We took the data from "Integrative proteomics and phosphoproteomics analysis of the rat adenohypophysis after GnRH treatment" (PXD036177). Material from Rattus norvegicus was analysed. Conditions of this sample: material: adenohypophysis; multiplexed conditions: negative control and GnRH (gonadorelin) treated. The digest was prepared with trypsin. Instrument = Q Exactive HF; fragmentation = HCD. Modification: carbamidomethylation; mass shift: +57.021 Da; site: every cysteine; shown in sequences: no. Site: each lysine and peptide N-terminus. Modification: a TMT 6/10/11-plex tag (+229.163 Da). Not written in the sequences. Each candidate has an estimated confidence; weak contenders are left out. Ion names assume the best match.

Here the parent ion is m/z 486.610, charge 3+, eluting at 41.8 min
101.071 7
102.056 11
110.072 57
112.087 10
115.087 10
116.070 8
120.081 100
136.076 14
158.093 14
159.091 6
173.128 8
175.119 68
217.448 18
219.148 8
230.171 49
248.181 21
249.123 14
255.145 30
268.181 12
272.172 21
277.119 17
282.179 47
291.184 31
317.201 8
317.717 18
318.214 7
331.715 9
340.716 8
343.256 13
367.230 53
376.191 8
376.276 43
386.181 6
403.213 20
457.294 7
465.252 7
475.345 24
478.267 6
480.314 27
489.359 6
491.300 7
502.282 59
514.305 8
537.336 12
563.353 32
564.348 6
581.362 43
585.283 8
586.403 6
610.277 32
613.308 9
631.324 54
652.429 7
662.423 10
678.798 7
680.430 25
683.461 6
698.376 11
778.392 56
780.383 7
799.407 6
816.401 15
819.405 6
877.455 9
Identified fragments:
  175.119 y1 +R
  272.172 y2 +P
  403.213 y3 +M
  502.282 y4 +V
  631.324 y5 +E
  778.392 y6 +F
  877.455 y7 +V
  367.230 b1 +H
  480.314 b2 +L
  581.362 b3 +T
  291.184 b3++
  680.430 b4 +V
  340.716 b4++
  158.093 y1-NH3
  255.145 y2-NH3
  613.308 y5-H2O
  563.353 b3-H2O
  282.179 b3-H2O++
  662.423 b4-H2O
  331.715 b4-H2O++
  249.123 int FE-CO
  277.119 int FE
  102.056 imm E
  110.072 imm H
  112.087 imm R-NH3
  120.081 imm F
  230.171 intact tag
ID: HLTVFEVMPR, 99%
PTMs: only the fixed ones; Chemical formula: C64[13C]4H109N16[15N]O16S; Calculated mass: 1456.8063 Da; Share of listed intensity explained: 68%; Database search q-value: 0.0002; Observed mass: 1456.808 Da; Order not shown by the fragments: none